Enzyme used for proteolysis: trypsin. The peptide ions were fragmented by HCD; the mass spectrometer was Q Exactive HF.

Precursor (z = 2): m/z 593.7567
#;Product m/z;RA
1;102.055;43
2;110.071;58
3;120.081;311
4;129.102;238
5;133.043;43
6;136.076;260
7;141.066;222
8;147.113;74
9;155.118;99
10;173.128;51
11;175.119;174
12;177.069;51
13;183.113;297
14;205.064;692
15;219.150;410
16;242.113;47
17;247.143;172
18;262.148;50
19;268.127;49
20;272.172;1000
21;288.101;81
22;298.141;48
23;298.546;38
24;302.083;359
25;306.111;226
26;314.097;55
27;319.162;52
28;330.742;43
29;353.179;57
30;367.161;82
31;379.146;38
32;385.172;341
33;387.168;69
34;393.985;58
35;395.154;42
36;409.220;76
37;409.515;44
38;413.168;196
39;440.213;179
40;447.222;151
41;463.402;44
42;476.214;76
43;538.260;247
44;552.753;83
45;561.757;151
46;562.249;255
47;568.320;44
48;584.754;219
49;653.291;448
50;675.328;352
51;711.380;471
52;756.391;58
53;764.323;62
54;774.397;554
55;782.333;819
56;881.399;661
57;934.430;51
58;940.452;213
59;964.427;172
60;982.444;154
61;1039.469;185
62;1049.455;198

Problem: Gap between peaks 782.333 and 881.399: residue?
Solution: Subtraction gives 99.066, which matches the residue mass of valine (V) (99.068).

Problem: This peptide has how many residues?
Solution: 10 amino acid residues.

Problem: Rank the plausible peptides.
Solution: M[Oxidation]GTVEDEFSR [near certain, 99%]

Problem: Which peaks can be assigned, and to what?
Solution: 102.055 immonium E, 120.081 immonium F, 141.066 b2-64, 175.119 y1, 177.069 a2, 205.064 b2, 242.113 b3-64, 262.148 y2, 288.101 b3-18, 306.111 b3, 387.168 b4-18, 409.220 y3, 538.260 y4, 561.757 prec-64^2, 584.754 prec-18^2, 653.291 y5, 764.323 y6-18, 782.333 y6, 881.399 y7, 964.427 y8-18, 982.444 y8, 1039.469 y9

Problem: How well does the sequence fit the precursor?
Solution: Theoretical m/z = 593.7559, thus error = +1.4 ppm.

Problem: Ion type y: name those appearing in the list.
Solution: y1, y2, y3, y4, y5, y6, y7, y8 and y9.